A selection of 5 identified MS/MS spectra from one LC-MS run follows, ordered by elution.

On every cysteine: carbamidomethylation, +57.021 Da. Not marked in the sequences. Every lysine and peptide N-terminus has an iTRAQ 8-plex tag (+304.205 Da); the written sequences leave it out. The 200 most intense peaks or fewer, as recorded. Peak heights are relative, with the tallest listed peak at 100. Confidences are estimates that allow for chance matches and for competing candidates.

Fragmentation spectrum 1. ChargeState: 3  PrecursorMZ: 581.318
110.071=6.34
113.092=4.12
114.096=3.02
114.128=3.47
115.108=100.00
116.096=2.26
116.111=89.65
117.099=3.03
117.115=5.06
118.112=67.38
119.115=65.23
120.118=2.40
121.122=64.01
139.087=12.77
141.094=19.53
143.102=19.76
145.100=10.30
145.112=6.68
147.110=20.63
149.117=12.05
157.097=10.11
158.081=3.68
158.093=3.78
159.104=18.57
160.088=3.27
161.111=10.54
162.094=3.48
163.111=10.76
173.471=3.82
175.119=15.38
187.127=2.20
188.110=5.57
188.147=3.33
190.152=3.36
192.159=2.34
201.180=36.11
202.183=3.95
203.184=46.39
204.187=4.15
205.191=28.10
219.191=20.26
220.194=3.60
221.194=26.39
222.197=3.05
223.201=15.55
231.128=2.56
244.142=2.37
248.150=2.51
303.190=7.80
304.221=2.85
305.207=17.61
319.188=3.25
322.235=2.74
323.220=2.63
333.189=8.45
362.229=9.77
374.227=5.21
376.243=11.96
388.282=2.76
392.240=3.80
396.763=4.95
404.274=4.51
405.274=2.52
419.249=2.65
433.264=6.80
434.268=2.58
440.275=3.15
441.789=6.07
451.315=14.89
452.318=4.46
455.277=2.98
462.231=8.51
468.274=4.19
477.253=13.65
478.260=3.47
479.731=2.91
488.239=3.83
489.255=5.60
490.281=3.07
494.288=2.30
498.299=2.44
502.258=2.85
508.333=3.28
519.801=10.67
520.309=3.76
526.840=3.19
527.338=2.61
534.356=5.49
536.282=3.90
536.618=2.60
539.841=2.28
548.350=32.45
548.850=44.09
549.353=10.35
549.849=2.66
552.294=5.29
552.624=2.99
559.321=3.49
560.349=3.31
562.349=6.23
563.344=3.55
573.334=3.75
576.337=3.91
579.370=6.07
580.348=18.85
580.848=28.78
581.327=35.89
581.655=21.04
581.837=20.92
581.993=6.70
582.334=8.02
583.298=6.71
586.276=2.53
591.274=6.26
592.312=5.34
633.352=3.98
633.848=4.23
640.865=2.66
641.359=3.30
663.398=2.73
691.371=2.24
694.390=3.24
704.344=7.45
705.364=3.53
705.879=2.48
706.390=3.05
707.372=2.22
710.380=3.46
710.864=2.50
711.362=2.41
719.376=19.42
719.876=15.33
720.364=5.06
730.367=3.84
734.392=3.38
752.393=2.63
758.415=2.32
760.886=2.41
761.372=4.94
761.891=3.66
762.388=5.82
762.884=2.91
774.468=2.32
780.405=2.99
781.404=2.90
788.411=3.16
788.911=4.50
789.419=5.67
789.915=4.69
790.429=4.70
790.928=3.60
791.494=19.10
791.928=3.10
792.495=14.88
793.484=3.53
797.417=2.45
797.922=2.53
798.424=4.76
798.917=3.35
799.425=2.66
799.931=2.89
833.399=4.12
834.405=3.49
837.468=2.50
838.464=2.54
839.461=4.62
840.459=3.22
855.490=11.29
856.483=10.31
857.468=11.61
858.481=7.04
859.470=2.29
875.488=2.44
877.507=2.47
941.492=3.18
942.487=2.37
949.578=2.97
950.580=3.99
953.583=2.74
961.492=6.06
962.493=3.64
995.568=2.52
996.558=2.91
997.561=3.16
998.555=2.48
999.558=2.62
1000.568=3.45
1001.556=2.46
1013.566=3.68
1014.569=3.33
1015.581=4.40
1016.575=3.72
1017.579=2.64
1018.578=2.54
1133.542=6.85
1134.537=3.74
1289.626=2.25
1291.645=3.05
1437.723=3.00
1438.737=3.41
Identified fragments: y1 (175.119); y3 (333.189); y4 (462.231); y5 (591.274); y6 (704.344); y7 (833.399); y8++ (633.352); b1 (362.229); b2 (477.253); b3++ (455.277); b4++ (519.801); b5++ (576.337); b6++ (640.865); y1-NH3 (158.093); reporter (115.108); reporter (116.111); reporter (117.115); reporter (118.112); reporter (119.115); reporter (120.118); reporter (121.122); b2 13C (478.260); y8++ 13C (633.848); y7 13C (834.405)
Call: GDKEIEESAR (probable)
PTMs: only the fixed ones

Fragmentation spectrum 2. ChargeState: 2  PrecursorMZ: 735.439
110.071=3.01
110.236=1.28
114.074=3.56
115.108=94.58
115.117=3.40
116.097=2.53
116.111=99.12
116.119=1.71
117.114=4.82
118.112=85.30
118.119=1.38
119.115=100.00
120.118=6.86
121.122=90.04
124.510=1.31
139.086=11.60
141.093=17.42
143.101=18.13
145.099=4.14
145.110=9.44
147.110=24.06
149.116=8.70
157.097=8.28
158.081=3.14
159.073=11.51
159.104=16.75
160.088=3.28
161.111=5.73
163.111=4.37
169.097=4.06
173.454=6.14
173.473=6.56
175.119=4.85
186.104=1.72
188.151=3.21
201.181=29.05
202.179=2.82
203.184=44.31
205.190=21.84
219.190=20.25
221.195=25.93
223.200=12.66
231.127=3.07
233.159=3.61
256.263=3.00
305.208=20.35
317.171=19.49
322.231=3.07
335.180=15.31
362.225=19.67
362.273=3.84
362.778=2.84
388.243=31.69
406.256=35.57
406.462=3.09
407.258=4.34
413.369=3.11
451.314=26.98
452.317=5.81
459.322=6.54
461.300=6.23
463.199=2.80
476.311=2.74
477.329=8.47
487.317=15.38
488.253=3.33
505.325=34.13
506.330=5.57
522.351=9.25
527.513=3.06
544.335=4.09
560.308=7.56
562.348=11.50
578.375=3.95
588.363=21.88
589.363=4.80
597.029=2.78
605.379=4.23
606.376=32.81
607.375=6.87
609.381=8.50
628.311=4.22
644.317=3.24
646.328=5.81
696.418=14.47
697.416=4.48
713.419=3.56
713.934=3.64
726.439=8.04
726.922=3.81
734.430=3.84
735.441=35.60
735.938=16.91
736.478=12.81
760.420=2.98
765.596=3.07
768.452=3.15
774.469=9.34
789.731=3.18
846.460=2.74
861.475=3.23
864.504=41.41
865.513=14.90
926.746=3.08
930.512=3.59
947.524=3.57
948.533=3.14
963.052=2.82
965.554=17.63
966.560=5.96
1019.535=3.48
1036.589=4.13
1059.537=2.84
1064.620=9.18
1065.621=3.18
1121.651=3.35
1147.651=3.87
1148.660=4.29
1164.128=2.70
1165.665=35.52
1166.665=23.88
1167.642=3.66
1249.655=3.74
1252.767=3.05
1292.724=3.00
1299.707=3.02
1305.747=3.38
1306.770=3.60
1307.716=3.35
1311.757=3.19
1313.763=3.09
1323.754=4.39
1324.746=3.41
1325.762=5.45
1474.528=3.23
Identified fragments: y1 (451.314); y2 (522.351); y3 (609.381); y4 (696.418); y6 (864.504); y7 (965.554); y8 (1064.620); b1 (406.256); b2 (505.325); b3 (606.376); b5 (774.469); y7-H2O (947.524); b2-H2O (487.317); b3-H2O (588.363); b7-H2O (930.512); a2 (477.329); a3 (578.375); precursor-H2O++ (726.439); precursor-NH3++ (726.922); precursor++ (735.441); reporter (115.108); reporter (115.117); reporter (116.111); reporter (116.119); reporter (117.114); reporter (118.112); reporter (118.119); reporter (119.115); reporter (120.118); reporter (121.122); b1 13C (407.258); y1 13C (452.317); b2 13C (506.330); b3-H2O 13C (589.363); b3 13C (607.375); y4 13C (697.416); precursor++ 13C (735.938); y6 13C (865.513); y7-H2O 13C (948.533); y7 13C (966.560); y8 13C (1065.621)
Call: TVTPASSAK (secure)
PTMs: only the fixed ones

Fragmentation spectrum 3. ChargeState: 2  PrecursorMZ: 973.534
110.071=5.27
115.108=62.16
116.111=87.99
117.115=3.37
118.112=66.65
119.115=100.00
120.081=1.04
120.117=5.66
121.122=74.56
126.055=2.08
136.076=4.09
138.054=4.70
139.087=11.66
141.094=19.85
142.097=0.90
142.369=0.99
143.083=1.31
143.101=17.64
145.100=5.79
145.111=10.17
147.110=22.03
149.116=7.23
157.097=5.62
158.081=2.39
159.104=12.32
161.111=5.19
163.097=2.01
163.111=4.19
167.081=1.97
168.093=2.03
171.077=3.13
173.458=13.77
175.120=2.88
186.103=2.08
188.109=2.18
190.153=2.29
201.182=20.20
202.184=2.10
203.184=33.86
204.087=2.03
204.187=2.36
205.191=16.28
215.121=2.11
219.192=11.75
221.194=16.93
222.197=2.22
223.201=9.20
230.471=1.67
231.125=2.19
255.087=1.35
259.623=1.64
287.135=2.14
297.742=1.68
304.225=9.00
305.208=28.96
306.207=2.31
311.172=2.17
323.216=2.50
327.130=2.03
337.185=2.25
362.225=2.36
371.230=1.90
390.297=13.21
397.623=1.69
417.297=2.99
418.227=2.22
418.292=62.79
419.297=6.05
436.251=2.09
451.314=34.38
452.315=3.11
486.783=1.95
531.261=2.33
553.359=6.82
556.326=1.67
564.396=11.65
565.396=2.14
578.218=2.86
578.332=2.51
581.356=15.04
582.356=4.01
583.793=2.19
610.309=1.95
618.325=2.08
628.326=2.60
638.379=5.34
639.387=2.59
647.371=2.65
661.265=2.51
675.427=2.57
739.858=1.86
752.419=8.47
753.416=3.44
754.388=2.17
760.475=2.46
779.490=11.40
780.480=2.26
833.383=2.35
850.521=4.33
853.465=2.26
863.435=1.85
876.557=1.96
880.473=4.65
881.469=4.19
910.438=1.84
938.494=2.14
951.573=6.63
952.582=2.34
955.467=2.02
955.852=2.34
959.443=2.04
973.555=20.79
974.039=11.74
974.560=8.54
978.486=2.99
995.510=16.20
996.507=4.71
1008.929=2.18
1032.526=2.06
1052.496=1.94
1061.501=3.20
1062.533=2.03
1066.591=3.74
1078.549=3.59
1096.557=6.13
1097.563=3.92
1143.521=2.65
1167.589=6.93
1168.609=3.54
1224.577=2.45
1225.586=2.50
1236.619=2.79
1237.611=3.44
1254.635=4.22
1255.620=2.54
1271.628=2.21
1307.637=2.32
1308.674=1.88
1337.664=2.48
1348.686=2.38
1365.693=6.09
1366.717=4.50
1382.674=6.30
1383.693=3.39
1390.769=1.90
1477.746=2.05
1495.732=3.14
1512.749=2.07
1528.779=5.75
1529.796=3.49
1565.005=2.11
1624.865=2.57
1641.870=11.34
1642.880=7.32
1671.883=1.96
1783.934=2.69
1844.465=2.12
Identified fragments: y1 (451.314); y2 (564.396); y4 (779.490); y5 (850.521); y6 (951.573); y7 (1066.591); y9 (1308.674); y10 (1365.693); y11 (1528.779); b1 (418.292); b2 (581.356); b3 (638.379); b4 (752.419); b5 (880.473); b6 (995.510); b7 (1096.557); b8 (1167.589); b9 (1254.635); b10 (1382.674); b11 (1495.732); y3-NH3 (675.427); y10-NH3 (1348.686); b5-NH3 (863.435); b6-NH3 (978.486); b7-H2O (1078.549); b9-H2O (1236.619); b9-NH3 (1237.611); b11-H2O (1477.746); a1 (390.297); a2 (553.359); internal-ASQ (287.135); imm Y (136.076); intact tag (305.208); reporter (115.108); reporter (116.111); reporter (117.115); reporter (118.112); reporter (119.115); reporter (120.117); reporter (121.122); b1 13C (419.297); y1 13C (452.315); y2 13C (565.396); b2 13C (582.356); b3 13C (639.387); b4 13C (753.416); b5 13C (881.469); y6 13C (952.582); b6 13C (996.507); b7 13C (1097.563)
Call: IYGNQDTASQLK (secure)
PTMs: only the fixed ones

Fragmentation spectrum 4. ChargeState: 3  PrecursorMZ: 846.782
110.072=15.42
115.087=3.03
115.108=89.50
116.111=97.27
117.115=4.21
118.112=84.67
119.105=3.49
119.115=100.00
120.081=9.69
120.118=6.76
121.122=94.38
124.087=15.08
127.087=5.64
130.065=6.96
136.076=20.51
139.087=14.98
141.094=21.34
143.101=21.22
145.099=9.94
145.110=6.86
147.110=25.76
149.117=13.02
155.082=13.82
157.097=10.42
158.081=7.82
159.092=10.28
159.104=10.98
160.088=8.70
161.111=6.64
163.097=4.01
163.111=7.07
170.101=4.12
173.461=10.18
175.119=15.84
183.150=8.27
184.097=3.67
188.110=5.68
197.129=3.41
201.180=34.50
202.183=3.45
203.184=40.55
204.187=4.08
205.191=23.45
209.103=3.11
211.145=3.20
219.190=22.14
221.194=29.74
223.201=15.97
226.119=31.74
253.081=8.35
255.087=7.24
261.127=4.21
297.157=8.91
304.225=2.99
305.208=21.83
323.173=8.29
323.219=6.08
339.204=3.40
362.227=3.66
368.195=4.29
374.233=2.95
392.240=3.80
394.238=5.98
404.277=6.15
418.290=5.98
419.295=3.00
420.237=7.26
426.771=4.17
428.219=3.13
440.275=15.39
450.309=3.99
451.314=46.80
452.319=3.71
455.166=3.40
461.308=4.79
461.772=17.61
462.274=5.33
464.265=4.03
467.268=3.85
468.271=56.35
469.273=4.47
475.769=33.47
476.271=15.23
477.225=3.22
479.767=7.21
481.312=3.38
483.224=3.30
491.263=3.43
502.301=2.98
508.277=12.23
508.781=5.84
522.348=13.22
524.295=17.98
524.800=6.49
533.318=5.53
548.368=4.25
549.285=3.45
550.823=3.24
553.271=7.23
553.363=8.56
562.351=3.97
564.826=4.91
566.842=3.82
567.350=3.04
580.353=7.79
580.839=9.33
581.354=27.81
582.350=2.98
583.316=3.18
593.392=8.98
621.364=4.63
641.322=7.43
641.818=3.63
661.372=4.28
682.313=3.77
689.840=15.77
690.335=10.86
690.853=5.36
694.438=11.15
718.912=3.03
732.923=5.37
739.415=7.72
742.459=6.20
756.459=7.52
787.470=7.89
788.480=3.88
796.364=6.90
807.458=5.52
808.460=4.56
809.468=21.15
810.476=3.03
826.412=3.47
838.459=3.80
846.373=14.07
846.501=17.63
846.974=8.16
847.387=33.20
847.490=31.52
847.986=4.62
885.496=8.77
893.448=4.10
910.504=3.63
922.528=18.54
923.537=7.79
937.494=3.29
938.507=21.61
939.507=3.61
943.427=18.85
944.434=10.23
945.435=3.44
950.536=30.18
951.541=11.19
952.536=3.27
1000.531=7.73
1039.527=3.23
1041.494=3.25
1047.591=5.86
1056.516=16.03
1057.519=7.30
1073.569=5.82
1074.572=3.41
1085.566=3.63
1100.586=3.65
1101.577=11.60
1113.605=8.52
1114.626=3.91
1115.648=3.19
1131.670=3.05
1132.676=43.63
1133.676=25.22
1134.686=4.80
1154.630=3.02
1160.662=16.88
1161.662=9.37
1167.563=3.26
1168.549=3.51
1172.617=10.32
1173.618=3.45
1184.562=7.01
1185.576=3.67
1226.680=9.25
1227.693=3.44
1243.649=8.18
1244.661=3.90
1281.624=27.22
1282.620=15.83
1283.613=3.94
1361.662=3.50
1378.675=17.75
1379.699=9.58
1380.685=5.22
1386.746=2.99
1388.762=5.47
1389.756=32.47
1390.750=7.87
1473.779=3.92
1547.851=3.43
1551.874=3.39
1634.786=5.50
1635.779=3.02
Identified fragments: y1 (175.119); y4 (553.271); y5 (682.313); y6 (796.364); y7 (943.427); y8 (1056.516); y9 (1184.562); y10 (1281.624); y10++ (641.322); y11 (1378.675); y11++ (689.840); y18++ (1039.527); b1 (461.308); b5 (787.470); b5++ (394.238); b6 (950.536); b6++ (475.769); b7 (1047.591); b7++ (524.295); b8 (1160.662); b8++ (580.839); y9-NH3 (1167.563); y11-NH3 (1361.662); b11-H2O++ (732.923); a8 (1132.676); internal-PPQ (323.173); internal-PQI (339.204); imm Y (136.076); reporter (115.108); reporter (116.111); reporter (117.115); reporter (118.112); reporter (119.105); reporter (119.115); reporter (120.118); reporter (121.122); b6++ 13C (476.271); b7++ 13C (524.800); y10++ 13C (641.818); b5 13C (788.480); y7 13C (944.434); y7 13C2 (945.435); b6 13C (951.541); y8 13C (1057.519); a8 13C (1133.676); a8 13C2 (1134.686); b8 13C (1161.662); y10 13C (1282.620); y10 13C2 (1283.613)
Call: RPATGYPLPPQIFNESQYR (secure)
PTMs: only the fixed ones

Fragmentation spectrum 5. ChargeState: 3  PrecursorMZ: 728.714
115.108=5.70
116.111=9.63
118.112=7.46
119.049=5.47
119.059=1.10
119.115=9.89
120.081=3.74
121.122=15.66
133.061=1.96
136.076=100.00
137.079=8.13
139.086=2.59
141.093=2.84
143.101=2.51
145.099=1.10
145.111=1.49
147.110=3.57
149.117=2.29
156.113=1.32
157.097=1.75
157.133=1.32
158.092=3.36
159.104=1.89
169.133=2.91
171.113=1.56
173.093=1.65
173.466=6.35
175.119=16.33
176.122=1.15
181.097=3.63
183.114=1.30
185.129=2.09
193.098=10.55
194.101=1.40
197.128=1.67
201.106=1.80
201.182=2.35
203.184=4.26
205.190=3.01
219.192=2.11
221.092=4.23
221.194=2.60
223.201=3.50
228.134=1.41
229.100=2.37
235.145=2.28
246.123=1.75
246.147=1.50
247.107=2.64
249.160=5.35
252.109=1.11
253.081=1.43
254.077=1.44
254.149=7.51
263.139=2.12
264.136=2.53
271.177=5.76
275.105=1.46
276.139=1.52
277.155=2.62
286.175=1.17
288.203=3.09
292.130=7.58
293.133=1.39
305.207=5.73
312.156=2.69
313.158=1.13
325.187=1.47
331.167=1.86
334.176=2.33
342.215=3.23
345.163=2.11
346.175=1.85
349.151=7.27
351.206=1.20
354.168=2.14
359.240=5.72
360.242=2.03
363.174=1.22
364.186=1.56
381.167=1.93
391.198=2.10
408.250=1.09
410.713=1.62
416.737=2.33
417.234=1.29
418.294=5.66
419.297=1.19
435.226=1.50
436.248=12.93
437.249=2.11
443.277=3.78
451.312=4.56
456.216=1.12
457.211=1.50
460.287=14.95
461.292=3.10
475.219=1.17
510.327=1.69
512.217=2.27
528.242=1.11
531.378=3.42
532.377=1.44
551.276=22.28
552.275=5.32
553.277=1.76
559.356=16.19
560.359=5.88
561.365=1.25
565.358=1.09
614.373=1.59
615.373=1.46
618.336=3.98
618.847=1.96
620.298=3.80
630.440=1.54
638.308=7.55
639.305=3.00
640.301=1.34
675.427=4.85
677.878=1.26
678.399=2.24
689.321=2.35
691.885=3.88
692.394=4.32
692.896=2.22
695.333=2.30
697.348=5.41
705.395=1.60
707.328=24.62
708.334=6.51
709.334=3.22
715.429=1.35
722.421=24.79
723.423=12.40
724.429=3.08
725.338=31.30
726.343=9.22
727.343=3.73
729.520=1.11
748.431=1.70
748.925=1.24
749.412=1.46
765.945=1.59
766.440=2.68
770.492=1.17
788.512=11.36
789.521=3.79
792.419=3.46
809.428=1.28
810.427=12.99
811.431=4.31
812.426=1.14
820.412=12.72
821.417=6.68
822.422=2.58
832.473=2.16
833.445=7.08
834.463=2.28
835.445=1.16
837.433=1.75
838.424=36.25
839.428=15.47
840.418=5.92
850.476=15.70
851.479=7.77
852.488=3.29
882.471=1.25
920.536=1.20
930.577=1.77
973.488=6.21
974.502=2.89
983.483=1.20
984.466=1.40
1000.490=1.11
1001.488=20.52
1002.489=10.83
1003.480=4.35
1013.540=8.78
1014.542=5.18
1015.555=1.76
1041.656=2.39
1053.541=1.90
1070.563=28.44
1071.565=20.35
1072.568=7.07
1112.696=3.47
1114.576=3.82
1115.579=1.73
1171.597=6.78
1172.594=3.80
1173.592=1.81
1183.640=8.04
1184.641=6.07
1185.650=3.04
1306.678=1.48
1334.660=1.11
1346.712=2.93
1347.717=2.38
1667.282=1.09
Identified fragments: y1 (175.119); y2 (288.203); y3 (359.240); y4 (460.287); y5 (559.356); y6 (722.421); y7 (850.476); y8 (1013.540); y9 (1070.563); y10 (1183.640); y11 (1346.712); b1 (436.248); b2 (551.276); b3 (638.308); b4 (725.338); b5 (838.424); b6 (1001.488); b7 (1114.576); b8 (1171.597); b9 (1334.660); y1-NH3 (158.092); y2-NH3 (271.177); y3-NH3 (342.215); y6-NH3 (705.395); y7-H2O (832.473); y7-NH3 (833.445); y7-H2O++ (416.737); y9-NH3 (1053.541); b3-H2O (620.298); b4-H2O (707.328); b5-H2O (820.412); b6-H2O (983.483); a4 (697.348); a5 (810.427); internal-AL-CO (157.133); internal-LG (171.113); internal-TA (173.093); internal-AL (185.129); internal-GY-CO (193.098); internal-GY (221.092); internal-YV-CO (235.145); internal-LY-CO (249.160); internal-YV (263.139); internal-YQ-CO (264.136); internal-LY (277.155); internal-TAL (286.175); internal-YQ (292.130); internal-YLG (334.176); internal-SLY-H2O (346.175); internal-GYQ (349.151); internal-SLY (364.186); internal-QYV (391.198); internal-YVTA (435.226); internal-GYQY (512.217); imm Y (136.076); reporter (115.108); reporter (116.111); reporter (118.112); reporter (119.115); reporter (121.122); imm Y 13C (137.079); y1 13C (176.122); internal-GY-CO 13C (194.101); internal-YQ 13C (293.133); y3 13C (360.242); y7-H2O++ 13C (417.234); b1 13C (437.249); y4 13C (461.292); b2 13C (552.275); b2 13C2 (553.277); y5 13C (560.359); y5 13C2 (561.365); b4-H2O 13C (708.334); b4-H2O 13C2 (709.334); y6 13C (723.423); y6 13C2 (724.429); b4 13C (726.343); b4 13C2 (727.343); a5 13C (811.431); b5-H2O 13C (821.417); b5-H2O 13C2 (822.422); b5 13C (839.428); y7 13C (851.479); y7 13C2 (852.488); b6 13C (1002.489); y8 13C (1014.542); y8 13C2 (1015.555); y9 13C (1071.565); y9 13C2 (1072.568); b7 13C (1115.579); b8 13C (1172.594); b8 13C2 (1173.592); y10 13C (1184.641); y10 13C2 (1185.650); y11 13C (1347.717)
Call: MDSSLYLGYQYVTALR (secure)
PTMs: only the fixed ones

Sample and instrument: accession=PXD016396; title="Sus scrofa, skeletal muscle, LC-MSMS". The sample was prepared from Sus scrofa domesticus. Muscle lysed in SDS/urea buffer with PMSF, reduced with TCEP, alkylated with iodoacetamide, trypsin digested, iTRAQ 8-plex labelled, pooled and fractionated; nano-LC-MS/MS on an Orbitrap instrument. Sample details: run type: fraction series; strain: Duroc x Landrace x Large White crossbred; material: longissimus dorsi skeletal muscle; multiplexed diets: control (1.31% lysine), lysine deficiency (0.83% lysine), lysine rescue, pooled reference; fraction: 12. Proteins were subjected to digestion with trypsin. Which instrument and fragmentation? Orbitrap Fusion and HCD.